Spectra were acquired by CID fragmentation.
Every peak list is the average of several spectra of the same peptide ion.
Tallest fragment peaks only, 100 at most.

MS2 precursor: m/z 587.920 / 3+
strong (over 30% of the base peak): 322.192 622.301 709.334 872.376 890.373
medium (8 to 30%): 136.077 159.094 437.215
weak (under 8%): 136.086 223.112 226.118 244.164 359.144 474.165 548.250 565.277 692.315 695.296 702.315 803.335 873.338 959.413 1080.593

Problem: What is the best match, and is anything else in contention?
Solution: DGWDKSNSYSGQDFR [confident, 99%]

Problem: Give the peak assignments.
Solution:
- y2, 322.192
- y3, 437.215
- y4, 565.277
- y5, 622.301
- y6, 709.334
- y7, 872.376
- y8, 959.413
- y12^2, 702.315
- b3, 359.144
- b4, 474.165
- b7, 803.335
- b8, 890.373
- y4-NH3, 548.250
- y6-NH3, 692.315
- b8-NH3, 873.338
- Imm-Y, 136.077
- Imm-W, 159.094